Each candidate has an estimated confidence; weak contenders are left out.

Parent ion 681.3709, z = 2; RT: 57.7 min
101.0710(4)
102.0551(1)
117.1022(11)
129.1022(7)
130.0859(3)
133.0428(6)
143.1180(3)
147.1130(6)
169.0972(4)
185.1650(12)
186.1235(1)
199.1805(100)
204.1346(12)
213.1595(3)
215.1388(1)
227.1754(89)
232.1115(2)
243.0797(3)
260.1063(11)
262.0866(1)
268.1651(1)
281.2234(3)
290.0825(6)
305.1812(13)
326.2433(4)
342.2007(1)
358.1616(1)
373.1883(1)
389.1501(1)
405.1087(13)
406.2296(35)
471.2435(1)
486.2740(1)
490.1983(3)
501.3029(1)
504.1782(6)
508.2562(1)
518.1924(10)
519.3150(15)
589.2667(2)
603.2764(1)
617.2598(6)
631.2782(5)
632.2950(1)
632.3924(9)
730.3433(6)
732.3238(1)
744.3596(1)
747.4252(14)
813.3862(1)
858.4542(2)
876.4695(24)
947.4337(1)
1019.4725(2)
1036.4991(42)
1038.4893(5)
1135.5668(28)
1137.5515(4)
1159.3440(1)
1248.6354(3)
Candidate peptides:
  ILVC(cam)EDIITTGK (0.99)
Elemental formula: C59H104N14O20S | Monoisotopic mass: 1360.7272 Da | Matched intensity: 88% | Cleavages seen: 10 of 11 | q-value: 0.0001 | Protein match: Orotate phosphoribosyltransferase (pyrE, P56162) | Residues: 109-120 | Precursor neutral mass: 1360.727 Da | Residues the ladder does not order: none
Matched peaks: 102.06 immonium E | 129.10 y1-H2O | 130.09 y1-NH3 | 133.04 immonium C(cam) | 147.11 y1 | 185.17 int. LV-CO | 186.12 y2-H2O | 199.18 a2 | 204.13 y2 | 213.16 int. LV | 215.14 int. IT | 227.18 b2 | 232.11 int. VC(cam)-CO | 260.11 int. VC(cam) | 262.09 int. C(cam)E-CO | 290.08 int. C(cam)E | 305.18 y3 | 326.24 b3 | 342.20 int. DII | 358.16 int. EDI | 373.19 int. LVC(cam) | 389.15 int. VC(cam)E | 405.11 int. C(cam)ED | 406.23 y4 | 471.24 int. EDII | 486.27 b4 | 501.30 y5-H2O | 504.18 int. VC(cam)ED | 518.19 int. C(cam)EDI | 519.32 y5 | 632.39 y6 | 730.34 b6 | 747.43 y7 | 858.45 y8-H2O | 876.47 y8 | 1019.47 y9-NH3 | 1036.50 y9 | 1135.57 y10

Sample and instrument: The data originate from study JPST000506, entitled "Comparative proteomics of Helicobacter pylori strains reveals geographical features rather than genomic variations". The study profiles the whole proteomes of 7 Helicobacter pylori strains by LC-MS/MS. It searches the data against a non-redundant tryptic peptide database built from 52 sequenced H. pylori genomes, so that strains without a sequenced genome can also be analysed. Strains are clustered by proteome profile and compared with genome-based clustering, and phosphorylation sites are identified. Recorded for this sample: organism: Helicobacter pylori. Enzyme: trypsin.